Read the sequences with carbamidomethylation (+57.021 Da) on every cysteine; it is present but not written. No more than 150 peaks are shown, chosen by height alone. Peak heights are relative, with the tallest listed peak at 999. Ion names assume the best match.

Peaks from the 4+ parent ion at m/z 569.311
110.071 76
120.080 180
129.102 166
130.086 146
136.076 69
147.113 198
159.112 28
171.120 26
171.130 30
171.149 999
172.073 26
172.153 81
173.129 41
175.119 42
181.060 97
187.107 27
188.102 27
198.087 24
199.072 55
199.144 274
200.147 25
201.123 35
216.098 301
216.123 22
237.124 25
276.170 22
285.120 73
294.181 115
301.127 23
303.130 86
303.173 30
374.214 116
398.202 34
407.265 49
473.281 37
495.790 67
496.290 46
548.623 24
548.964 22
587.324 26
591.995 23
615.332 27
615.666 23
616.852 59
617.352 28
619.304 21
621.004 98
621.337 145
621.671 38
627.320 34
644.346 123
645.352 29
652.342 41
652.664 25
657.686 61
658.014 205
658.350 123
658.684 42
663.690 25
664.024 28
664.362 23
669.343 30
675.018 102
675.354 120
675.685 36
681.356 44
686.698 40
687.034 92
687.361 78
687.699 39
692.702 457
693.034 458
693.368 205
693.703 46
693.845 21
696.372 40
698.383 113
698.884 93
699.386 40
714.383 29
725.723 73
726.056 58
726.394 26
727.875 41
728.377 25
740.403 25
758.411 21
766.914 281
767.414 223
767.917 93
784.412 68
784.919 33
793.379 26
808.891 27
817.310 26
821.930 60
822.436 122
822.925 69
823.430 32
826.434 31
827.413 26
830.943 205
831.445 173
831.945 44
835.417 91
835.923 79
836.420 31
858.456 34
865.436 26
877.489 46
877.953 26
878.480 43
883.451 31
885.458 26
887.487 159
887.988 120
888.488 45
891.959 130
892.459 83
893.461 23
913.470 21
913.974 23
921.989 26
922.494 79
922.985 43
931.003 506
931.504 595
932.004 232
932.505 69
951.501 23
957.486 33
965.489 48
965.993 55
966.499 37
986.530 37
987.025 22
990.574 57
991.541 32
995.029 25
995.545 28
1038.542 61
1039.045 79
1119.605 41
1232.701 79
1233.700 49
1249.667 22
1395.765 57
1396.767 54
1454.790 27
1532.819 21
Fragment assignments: 147.113: y1+, 294.181: y2+, 407.265: y3+, 877.489: y7+, 990.574: y8+, 495.790: y8++, 1232.701: y10+, 616.852: y10++, 1395.765: y11+, 698.383: y11++, 1532.819: y12+, 766.914: y12++, 830.943: y13++, 887.487: y14++, 591.995: y14+++, 931.003: y15++, 621.004: y15+++, 995.029: y16++, 663.690: y16+++, 1038.542: y17++, 692.702: y17+++, 725.723: y18+++, 199.144: b2+, 129.102: y1-H2O+, 130.086: y1-NH3+, 276.170: y2-H2O+, 822.436: y13-NH3++, 878.480: y14-H2O++, 921.989: y15-H2O++, 922.494: y15-NH3++, 171.149: a2+, 159.112: internal-VS-CO, 173.129: internal-SL-CO, 187.107: internal-VS, 188.102: internal-SQ-CO, 198.087: internal-SQ-H2O, 201.123: internal-SL, 216.098: internal-SQ, 285.120: internal-SQS-H2O, 301.127: internal-HY, 303.130: internal-SQS, 110.071: imm(H), 120.080: imm(F), 136.076: imm(Y), 172.153: a2+ M+1, 200.147: b2+ M+1, 496.290: y8++ M+1, 617.352: y10++ M+1, 621.337: y15+++ M+1, 621.671: y15+++ M+2, 664.024: y16+++ M+1, 664.362: y16+++ M+2, 693.034: y17+++ M+1, 693.368: y17+++ M+2, 693.703: y17+++ M+3, 698.884: y11++ M+1, 699.386: y11++ M+2, 726.056: y18+++ M+1, 726.394: y18+++ M+2, 767.414: y12++ M+1, 767.917: y12++ M+2, 831.445: y13++ M+1, 831.945: y13++ M+2, 887.988: y14++ M+1, 888.488: y14++ M+2, 931.504: y15++ M+1, 932.004: y15++ M+2, 932.505: y15++ M+3, 1039.045: y17++ M+1, 1233.700: y10+ M+1, 1396.767: y11+ M+1
Best candidate: VVSQSLQHYLELGRQELFK
Confidence: high
Competing matches: none
Mods: none; Elemental formula: C103H164N28O30; Explained intensity: 71%; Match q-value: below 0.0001; Neutral mass: 2273.215 Da; Residues the ladder does not order: L10-E11, G13-E16

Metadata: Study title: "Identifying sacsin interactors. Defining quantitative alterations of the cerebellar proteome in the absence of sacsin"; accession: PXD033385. Species listed for the study: Homo sapiens and Mus musculus. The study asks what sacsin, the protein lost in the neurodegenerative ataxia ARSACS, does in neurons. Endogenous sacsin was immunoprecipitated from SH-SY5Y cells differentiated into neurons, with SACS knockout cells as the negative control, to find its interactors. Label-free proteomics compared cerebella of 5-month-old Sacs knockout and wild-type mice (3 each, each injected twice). The sample: strain: C57BL/6; material: cerebellum; genotype: Sacs knockout; extract: whole tissue lysate (8 M urea); method: Orbitrap Exploris 480. Cleaved with trypsin. Fragmentation: HCD.